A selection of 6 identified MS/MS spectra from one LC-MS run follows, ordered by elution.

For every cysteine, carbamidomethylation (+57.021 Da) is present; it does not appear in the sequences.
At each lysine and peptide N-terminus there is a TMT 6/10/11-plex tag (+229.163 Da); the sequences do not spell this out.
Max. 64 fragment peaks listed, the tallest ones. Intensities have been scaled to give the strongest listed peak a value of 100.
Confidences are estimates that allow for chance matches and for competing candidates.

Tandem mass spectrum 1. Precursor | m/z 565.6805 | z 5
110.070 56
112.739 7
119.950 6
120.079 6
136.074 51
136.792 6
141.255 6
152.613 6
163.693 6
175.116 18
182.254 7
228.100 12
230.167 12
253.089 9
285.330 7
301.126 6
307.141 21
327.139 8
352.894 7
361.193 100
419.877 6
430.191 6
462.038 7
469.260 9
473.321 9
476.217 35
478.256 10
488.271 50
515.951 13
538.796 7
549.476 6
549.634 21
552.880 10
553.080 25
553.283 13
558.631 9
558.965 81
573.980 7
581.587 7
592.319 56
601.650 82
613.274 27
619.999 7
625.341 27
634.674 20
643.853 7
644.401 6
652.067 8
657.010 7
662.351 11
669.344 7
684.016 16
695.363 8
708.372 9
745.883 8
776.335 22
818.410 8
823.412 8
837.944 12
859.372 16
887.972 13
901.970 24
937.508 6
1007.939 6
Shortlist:
- GKSEDTAREIEQVM[Oxidation]YHDWR (prob. 99%)
Molecular formula: C116[13C]8H192N32[15N]2O39S
Calculated monoisotopic mass: 2823.4016 Da
Precursor error: -12.5 ppm
Cleavages seen: 12 of 18
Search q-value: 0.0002
Source protein: Small ribosomal subunit protein mS34 (Mrps34, Q9JIK9)
Precursor neutral mass: 2823.366 Da
Peak assignments: 361.193 y2, 601.650 b12^3+, 558.965 b11^3+, 110.070 imm. H, 136.074 imm. Y, 488.271 b5^2+, 476.217 y3, 613.274 y4, 553.080 precursor-CH4SO^5+ iso1, 901.970 b12^2+, 776.335 y5, 307.141 y4^2+, 634.674 b13^3+, 175.116 y1, 859.372 y6-CH4SO, 515.951 b10^3+, 553.283 precursor-CH4SO^5+ iso2, 837.944 b11^2+, 230.167 tag ion, 478.256 b9^3+, 552.880 precursor-CH4SO^5+, 253.089 int(HD), 708.372 b9-NH3^2+, 643.853 b8-NH3^2+, 538.796 b6^2+, 301.126 int(YH)

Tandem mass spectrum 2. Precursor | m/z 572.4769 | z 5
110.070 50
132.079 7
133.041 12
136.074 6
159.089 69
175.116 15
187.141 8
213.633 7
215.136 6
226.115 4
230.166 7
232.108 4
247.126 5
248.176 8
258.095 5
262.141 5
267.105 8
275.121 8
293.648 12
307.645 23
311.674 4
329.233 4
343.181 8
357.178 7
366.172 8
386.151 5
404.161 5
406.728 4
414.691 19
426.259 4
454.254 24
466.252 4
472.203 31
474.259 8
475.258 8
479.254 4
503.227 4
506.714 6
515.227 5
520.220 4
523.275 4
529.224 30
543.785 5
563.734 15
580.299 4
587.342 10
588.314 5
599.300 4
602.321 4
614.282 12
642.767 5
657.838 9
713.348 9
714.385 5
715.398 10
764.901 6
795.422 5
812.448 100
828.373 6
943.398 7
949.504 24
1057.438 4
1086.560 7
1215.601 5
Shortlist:
- SHCVDDNSWTLVEHHPQLGLER (prob. 99%)
Molecular formula: C120[13C]4H189N36[15N]O39S
Calculated monoisotopic mass: 2857.3769 Da
Precursor error: -10.0 ppm
Cleavages seen: 17 of 21
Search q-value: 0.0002
Source protein: Growth factor receptor-bound protein 10 (Grb10, Q60760)
Precursor neutral mass: 2857.348 Da
Peak assignments: 812.448 y7, 159.089 imm. W, 110.070 imm. H, 472.203 b6^2+, 529.224 b7^2+, 454.254 b2, 949.504 y8, 307.645 b3^2+, 414.691 b5^2+, 563.734 b8-H2O^2+, 175.116 y1, 133.041 imm. C(cam), 614.282 b3, 587.342 y5, 715.398 y6, 713.348 b4, 657.838 y11^2+, 267.105 int(EH), 187.141 int(TL-CO), 475.258 y8^2+, 366.172 int(VEH), 474.259 y4, 275.121 int(HH), 943.398 b6, 357.178 b4^2+, 230.166 tag ion, 1086.560 y9, 828.373 b5, 764.901 y13^2+, 215.136 int(TL), 247.126 int(HH-CO), 714.385 y12^2+, 543.785 y9^2+, 795.422 y7-NH3, 386.151 int(EHH-H2O), 1215.601 y10, 404.161 int(EHH), 1057.438 b7, 426.259 a2, 503.227 int(VEHH), 520.220 b7-H2O^2+, 406.728 y7^2+, 599.300 y10-H2O^2+, 226.115 int(PQ), 479.254 int(LVEH), 466.252 y8-H2O^2+

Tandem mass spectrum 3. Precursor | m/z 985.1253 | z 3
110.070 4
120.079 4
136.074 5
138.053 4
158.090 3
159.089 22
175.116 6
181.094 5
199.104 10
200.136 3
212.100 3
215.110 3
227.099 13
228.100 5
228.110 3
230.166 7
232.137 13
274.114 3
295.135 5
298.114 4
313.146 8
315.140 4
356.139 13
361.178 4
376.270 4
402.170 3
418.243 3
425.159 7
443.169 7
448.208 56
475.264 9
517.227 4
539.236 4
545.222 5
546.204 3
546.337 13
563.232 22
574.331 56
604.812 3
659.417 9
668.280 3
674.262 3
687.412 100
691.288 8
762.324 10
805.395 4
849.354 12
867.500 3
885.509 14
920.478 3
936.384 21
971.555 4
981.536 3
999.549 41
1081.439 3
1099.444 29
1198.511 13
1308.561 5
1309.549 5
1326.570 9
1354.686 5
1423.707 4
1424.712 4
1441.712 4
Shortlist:
- STGVLPTNPEESWQVYSSAQDSEGR (prob. 99%)
Molecular formula: C123[13C]4H194N33[15N]O47
Calculated monoisotopic mass: 2952.3940 Da
Precursor error: -13.5 ppm
Cleavages seen: 20 of 24
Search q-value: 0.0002
Source protein: Noelin (Olfm1, O88998)
Precursor neutral mass: 2952.354 Da
Peak assignments: 687.412 b5, 448.208 y4, 574.331 b4, 999.549 b8, 1099.444 y10, 563.232 y5, 159.089 imm. W, 936.384 y9, 885.509 b7, 1198.511 y11, 232.137 y2, 356.139 int(PEE), 227.099 int(PE), 546.337 a4, 849.354 y8, 762.324 y7, 199.104 int(PT), 1326.570 y12, 475.264 b3, 659.417 a5, 691.288 y6, 313.146 int(PTN), 443.169 int(PEES), 230.166 tag ion, 175.116 y1, 1354.686 b11, 1309.549 y12-NH3, 295.135 int(PTN-H2O), 228.100 int(PE) iso1, 545.222 y5-H2O, 181.094 y3^2+, 136.074 imm. Y, 1308.561 y12-H2O, 971.555 a8, 315.140 int(WQ), 1441.712 b12, 361.178 y3, 1424.712 b12-H2O iso1, 1423.707 b12-H2O, 539.236 int(PTNPE), 274.114 int(SW), 674.262 y6-NH3, 402.170 int(SWQ), 418.243 b2, 981.536 b8-H2O, 867.500 b7-H2O, 158.090 y1-NH3, 212.100 int(NP), 546.204 y5-NH3, 1081.439 y10-H2O, 668.280 int(PTNPEE), 215.110 y2-NH3

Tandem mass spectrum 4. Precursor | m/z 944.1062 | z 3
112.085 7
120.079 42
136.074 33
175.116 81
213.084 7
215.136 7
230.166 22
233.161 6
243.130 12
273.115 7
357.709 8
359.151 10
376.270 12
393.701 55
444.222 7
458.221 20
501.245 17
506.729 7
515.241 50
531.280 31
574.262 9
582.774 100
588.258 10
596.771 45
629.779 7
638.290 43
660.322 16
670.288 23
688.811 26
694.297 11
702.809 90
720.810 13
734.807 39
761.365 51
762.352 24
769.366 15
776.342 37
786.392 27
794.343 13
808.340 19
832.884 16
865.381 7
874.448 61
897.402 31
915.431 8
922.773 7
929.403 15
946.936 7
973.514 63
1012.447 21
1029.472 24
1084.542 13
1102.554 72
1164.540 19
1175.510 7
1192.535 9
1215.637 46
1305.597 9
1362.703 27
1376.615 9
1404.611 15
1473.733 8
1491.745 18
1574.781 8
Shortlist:
- NRNGDENYM[Oxidation]EFLEVLTEQLDR (prob. 99%)
Molecular formula: C117[13C]4H189N32[15N]O43S
Calculated monoisotopic mass: 2829.3442 Da
Precursor error: -16.8 ppm
Cleavages seen: 14 of 20
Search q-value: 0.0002
Source protein: Solute carrier family 12 member 5 (Slc12a5, Q91V14)
Precursor neutral mass: 2829.297 Da
Peak assignments: 175.116 y1, 1102.554 y9, 973.514 y8, 874.448 y7, 393.701 b5^2+, 761.365 y6, 515.241 b7^2+, 1215.637 y10, 596.771 b8^2+, 120.079 imm. F, 734.807 b10^2+, 136.074 imm. Y, 531.280 y4, 786.392 b5, 1362.703 y11, 1029.472 b7, 670.288 b9^2+, 230.166 tag ion, 1012.447 b7-NH3, 458.221 b6^2+, 1164.540 a8, 808.340 b11^2+, 1491.745 y12, 660.322 y5, 929.403 b13^2+, 1404.611 b10-CH4SO, 769.366 b5-NH3, 1084.542 y9-H2O, 243.130 int(LE), 359.151 int(TEQ), 588.258 b8-NH3^2+, 1192.535 b8, 1574.781 y13-CH4SO, 915.431 b6, 1473.733 y12-H2O, 506.729 b7-NH3^2+, 1175.510 b8-NH3, 922.773 precursor-CH4SO^3+, 215.136 int(LT), 273.115 y2-NH3, 112.085 imm. R-NH3

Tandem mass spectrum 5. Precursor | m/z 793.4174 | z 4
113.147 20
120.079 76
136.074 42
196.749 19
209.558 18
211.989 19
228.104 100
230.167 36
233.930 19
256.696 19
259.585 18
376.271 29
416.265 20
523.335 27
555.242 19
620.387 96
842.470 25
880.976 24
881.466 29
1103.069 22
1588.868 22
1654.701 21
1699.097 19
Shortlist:
- SVLPDTYFSYKVDEEFATPFK (prob. 90%)
Molecular formula: C142[13C]12H227N26[15N]3O42
Calculated monoisotopic mass: 3169.6832 Da
Precursor error: -13.5 ppm
Cleavages seen: 5 of 20
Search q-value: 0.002
Source protein: 480-kDa ankyrinG (Ank3, W6PPR4)
Precursor neutral mass: 3169.640 Da
Peak assignments: 620.387 y3, 120.079 imm. F, 136.074 imm. Y, 230.167 tag ion, 376.271 y1, 523.335 y2, 842.470 b6, 416.265 b2

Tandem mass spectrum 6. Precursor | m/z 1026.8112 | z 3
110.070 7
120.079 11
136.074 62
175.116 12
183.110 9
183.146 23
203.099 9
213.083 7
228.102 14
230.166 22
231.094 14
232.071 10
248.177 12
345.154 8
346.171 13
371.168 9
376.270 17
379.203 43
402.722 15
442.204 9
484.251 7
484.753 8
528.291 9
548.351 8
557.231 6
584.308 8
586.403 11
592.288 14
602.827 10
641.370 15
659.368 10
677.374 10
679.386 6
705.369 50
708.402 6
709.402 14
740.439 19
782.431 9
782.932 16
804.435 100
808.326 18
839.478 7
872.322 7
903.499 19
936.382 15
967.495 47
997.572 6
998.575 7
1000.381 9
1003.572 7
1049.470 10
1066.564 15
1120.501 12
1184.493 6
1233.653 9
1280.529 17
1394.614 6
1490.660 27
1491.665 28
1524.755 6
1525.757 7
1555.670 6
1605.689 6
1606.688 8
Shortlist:
- AM[Oxidation]GSIVYVTEIDPICALQACM[Oxidation]DGFR (prob. 90%)
Molecular formula: C129[13C]4H213N32[15N]O42S4
Calculated monoisotopic mass: 3077.4533 Da
Precursor error: -13.5 ppm
Cleavages seen: 12 of 24
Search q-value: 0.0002
Source protein: Putative adenosylhomocysteinase 3 (Ahcyl2, Q68FL4)
Precursor neutral mass: 3077.412 Da
Peak assignments: 804.435 b6, 136.074 imm. Y, 705.369 b5, 967.495 b7, 379.203 y3, 1491.665 y13-CH4SO iso1, 1490.660 y13-CH4SO, 230.166 tag ion, 740.439 b6-CH4SO, 903.499 b7-CH4SO, 808.326 y7-CH4SO, 1280.529 y11-CH4SO, 936.382 y8-CH4SO, 641.370 b5-CH4SO, 1066.564 b8, 592.288 b4, 1120.501 y10-CH4SO, 175.116 y1, 120.079 imm. F, 677.374 a5, 1049.470 y9-CH4SO, 528.291 b4-CH4SO, 442.204 int(PICA), 371.168 int(PIC), 1000.381 y8, 1606.688 y14-CH4SO iso1, 345.154 int(ICA), 1525.757 b12 iso1, 872.322 y7, 1524.755 b12, 1184.493 y10, 1605.689 y14-CH4SO, 557.231 y9^2+

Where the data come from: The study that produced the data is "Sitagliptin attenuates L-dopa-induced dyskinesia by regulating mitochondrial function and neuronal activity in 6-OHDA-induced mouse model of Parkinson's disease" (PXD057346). Sample source (organism): Mus musculus. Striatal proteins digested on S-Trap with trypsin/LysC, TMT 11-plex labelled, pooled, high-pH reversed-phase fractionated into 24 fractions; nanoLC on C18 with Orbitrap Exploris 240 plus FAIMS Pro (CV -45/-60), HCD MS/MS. Sample conditions: run type: fraction series; material: striatum; mixed conditions: vehicle + L-dopa and sitagliptin + L-dopa; fraction: fraction 11. Proteins were cut into peptides with trypsin. Instrument = Orbitrap Exploris 240; fragmentation = HCD.